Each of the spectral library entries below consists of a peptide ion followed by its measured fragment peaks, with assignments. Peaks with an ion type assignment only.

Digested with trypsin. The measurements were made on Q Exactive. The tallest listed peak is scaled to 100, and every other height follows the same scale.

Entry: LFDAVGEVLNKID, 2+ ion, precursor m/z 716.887
(120.081, 100) = Imm-F
(143.118, 9) = AV-CO internal
(159.077, 4) = DA-CO internal
(171.113, 10) = AV internal
(185.165, 10) = VL-CO internal
(187.072, 21) = DA internal
(213.160, 12) = VL internal
(228.135, 11) = LN internal
(229.117, 4) = y2-H2O
(233.165, 96) = a2
(235.107, 8) = FD-CO internal
(243.146, 38) = b2-H2O
(247.129, 8) = y2
(261.160, 39) = b2
(263.102, 15) = FD internal
(286.140, 53) = DAV internal
(327.203, 7) = VLN internal
(334.139, 29) = FDA internal
(356.228, 28) = LNK internal
(375.224, 18) = y3
(376.186, 75) = b3
(399.224, 24) = GEVL internal
(419.228, 10) = a4
(433.211, 13) = FDAV internal
(447.223, 31) = b4
(469.310, 12) = LNKI internal
(489.269, 14) = y4
(518.296, 8) = a5
(546.291, 8) = b5
(641.359, 4) = b12-H2O++
(701.414, 9) = y6
(870.454, 7) = y8-NH3
(887.482, 25) = y8
(986.548, 10) = y9
(1039.571, 8) = y10-H2O
(1057.582, 4) = y10
(1172.622, 14) = y11
Reliability: confident, 99%

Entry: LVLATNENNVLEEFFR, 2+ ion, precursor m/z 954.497
(157.134, 11) = LA-CO internal
(175.119, 50) = y1
(185.129, 21) = LA internal
(185.165, 73) = a2
(213.160, 100) = b2
(216.098, 15) = TN internal
(268.166, 14) = LAT-H2O internal
(286.176, 12) = LAT internal
(322.187, 16) = y2
(326.244, 35) = b3
(469.255, 26) = y3
(598.299, 37) = y4
(727.338, 48) = y5
(839.408, 13) = y14-H2O++
(840.424, 80) = y6
(939.493, 24) = y7
(1053.544, 21) = y8
(1167.576, 55) = y9
(1410.664, 57) = y11
(1494.699, 7) = y12-NH3
(1511.716, 69) = y12
(1582.750, 59) = y13
(1695.841, 22) = y14
Reliability: confident, 99%

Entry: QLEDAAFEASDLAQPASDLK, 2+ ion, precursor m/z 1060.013
(214.155, 12) = a2
(224.140, 4) = b2-H2O
(225.123, 8) = b2-NH3
(242.150, 9) = b2
(245.077, 7) = ED internal
(258.108, 5) = DAA internal
(260.197, 10) = y2
(277.118, 3) = FE internal
(298.103, 2) = EDA-H2O internal
(316.113, 5) = EDA internal
(353.182, 3) = b3-H2O
(354.166, 5) = b3-NH3
(371.154, 13) = PASD internal
(371.192, 8) = b3
(375.224, 2) = y3
(387.149, 3) = EDAA internal
(405.176, 2) = DAAF internal
(462.254, 7) = y4
(468.207, 9) = b4-H2O
(469.193, 22) = b4-NH3
(484.241, 7) = PASDL internal
(486.214, 4) = b4
(533.292, 3) = y5
(539.247, 3) = b5-H2O
(540.231, 25) = b5-NH3
(557.257, 4) = b5
(610.279, 6) = b6-H2O
(611.265, 22) = b6-NH3
(612.334, 4) = y6-H2O
(628.294, 6) = b6
(630.345, 100) = y6
(740.393, 5) = y7-H2O
(741.378, 14) = y7-NH3
(757.346, 4) = b7-H2O
(758.403, 5) = y7
(775.357, 2) = b7
(829.444, 13) = y8
(942.524, 10) = y9
(1050.999, 6) = precursor-H2O++
(1057.556, 10) = y10
(1144.584, 19) = y11
(1159.478, 3) = b11-H2O
(1215.624, 24) = y12
(1326.656, 3) = y13-H2O
(1327.651, 4) = y13-H2O isotope
(1344.665, 23) = y13
(1471.678, 4) = b14-H2O
(1491.734, 22) = y14
(1562.763, 15) = y15
(1633.803, 5) = y16
(1748.841, 7) = y17
(1877.861, 4) = y18
Reliability: confident, 99%

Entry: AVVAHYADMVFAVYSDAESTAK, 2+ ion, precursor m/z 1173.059
(171.113, 34) = b2
(209.103, 30) = AH internal
(218.150, 21) = y2
(270.181, 48) = b3
(273.134, 17) = HY-CO internal
(301.129, 25) = HY internal
(308.170, 23) = VAH internal
(319.197, 23) = y3
(341.219, 31) = b4
(372.166, 30) = AHY internal
(406.229, 55) = y4
(450.283, 91) = a5
(471.236, 14) = VAHY internal
(478.277, 100) = b5
(487.194, 20) = HYAD internal
(535.271, 23) = y5
(606.309, 65) = y6
(613.349, 31) = a6
(638.313, 15) = b12++
(641.338, 91) = b6
(712.376, 44) = b7
(721.333, 20) = y7
(808.367, 42) = y8
(827.405, 74) = b8
(958.443, 61) = b9
(971.427, 90) = y9
(1002.949, 22) = y18++
(1057.513, 75) = b10
(1070.496, 41) = y10
(1141.540, 46) = y11
(1204.585, 37) = b11
(1275.623, 38) = b12
(1288.605, 71) = y12
(1374.695, 38) = b13
(1387.685, 24) = y13
(1633.747, 36) = y15
(1704.779, 63) = y16
(1867.840, 47) = y17
(1868.833, 63) = y17 isotope
(2004.898, 20) = y18
Reliability: confident, 99%

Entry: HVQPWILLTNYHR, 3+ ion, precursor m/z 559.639
(136.076, 13) = Imm-Y
(159.092, 43) = Imm-W
(175.119, 42) = y1
(197.129, 4) = LT-H2O internal
(199.180, 14) = IL-CO internal
(209.140, 16) = a2
(215.139, 9) = LT internal
(216.098, 9) = TN internal
(227.175, 9) = IL internal
(228.134, 6) = VQ internal
(237.135, 24) = b2
(256.145, 7) = PW-CO internal
(284.139, 19) = PW internal
(312.178, 12) = y2
(324.666, 30) = b5++
(345.670, 12) = y5++
(347.182, 67) = b3-H2O
(365.193, 52) = b3
(381.209, 4) = b6++
(397.223, 8) = PWI internal
(412.197, 8) = QPW internal
(462.244, 8) = b4
(475.240, 15) = y3
(572.260, 7) = y4-NH3
(589.284, 34) = y4
(620.328, 12) = a5
(648.324, 56) = b5
(673.308, 8) = y5-NH3
(690.331, 100) = y5
(733.413, 12) = a6
(761.408, 55) = b6
(785.400, 6) = y6-H2O
(803.415, 82) = y6
(874.497, 19) = b7
(898.485, 4) = y7-H2O
(916.500, 64) = y7
(1012.555, 3) = y8-NH3
(1029.580, 15) = y8
Reliability: confident, 99%